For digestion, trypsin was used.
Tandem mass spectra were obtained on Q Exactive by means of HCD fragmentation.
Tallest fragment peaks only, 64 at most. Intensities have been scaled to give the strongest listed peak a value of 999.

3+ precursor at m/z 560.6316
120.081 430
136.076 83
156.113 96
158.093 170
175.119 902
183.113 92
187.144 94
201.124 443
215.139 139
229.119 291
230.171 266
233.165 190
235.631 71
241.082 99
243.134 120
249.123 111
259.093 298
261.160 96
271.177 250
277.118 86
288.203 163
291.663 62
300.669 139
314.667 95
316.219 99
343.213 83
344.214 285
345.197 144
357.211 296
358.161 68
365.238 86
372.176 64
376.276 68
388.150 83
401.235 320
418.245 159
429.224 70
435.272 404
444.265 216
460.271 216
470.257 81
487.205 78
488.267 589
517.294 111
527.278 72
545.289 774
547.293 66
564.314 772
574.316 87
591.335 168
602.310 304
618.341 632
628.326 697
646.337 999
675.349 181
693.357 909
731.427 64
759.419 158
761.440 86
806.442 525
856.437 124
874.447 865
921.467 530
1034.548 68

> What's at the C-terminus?
That is arginine (R).

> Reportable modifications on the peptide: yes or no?
Yes (a TMT 6/10/11-plex tag on the N-terminus).

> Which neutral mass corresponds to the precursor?
1678.873 Da, found by subtracting 1.00728 from the m/z and multiplying the difference by 3.

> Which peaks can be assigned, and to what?
175.119 (y1), 288.203 (y2), 435.272 (y3), 564.314 (y4), 693.357 (y5), 806.442 (y6), 921.467 (y7), 1034.548 (y8), 344.214 (b1), 401.235 (b2), 488.267 (b3), 545.289 (b4), 646.337 (b5), 759.419 (b6), 874.447 (b7), 158.093 (y1-NH3), 271.177 (y2-NH3), 418.245 (y3-NH3), 547.293 (y4-NH3), 675.349 (y5-H2O), 470.257 (b3-H2O), 527.278 (b4-H2O), 628.326 (b5-H2O), 856.437 (b7-H2O), 316.219 (a1), 460.271 (a3), 517.294 (a4), 618.341 (a5), 731.427 (a6), 187.144 (int TL-CO), 201.124 (int LD-CO), 215.139 (int TL), 229.119 (int LD), 233.165 (int FL-CO), 241.082 (int EE-H2O), 243.134 (int LE), 249.123 (int EF-CO), 259.093 (int EE), 261.160 (int FL), 277.118 (int EF), 358.161 (int DLE), 372.176 (int LEE), 487.205 (int DLEE), 120.081 (F immonium), 230.171 (intact tag)

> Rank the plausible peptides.
1. [TMT6plex]-NGSGTLDLEEFLR, probability 0.99

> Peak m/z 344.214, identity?
The signal at m/z 344.214 is annotated b1: the first residue (N), charge 1+.

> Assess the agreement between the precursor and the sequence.
Since the calculated m/z is 560.6316, the error works out to 0.0 ppm.

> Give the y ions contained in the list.
y1, y2, y3, y4, y5, y6, y7 and y8.

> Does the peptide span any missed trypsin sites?
Zero missed sites.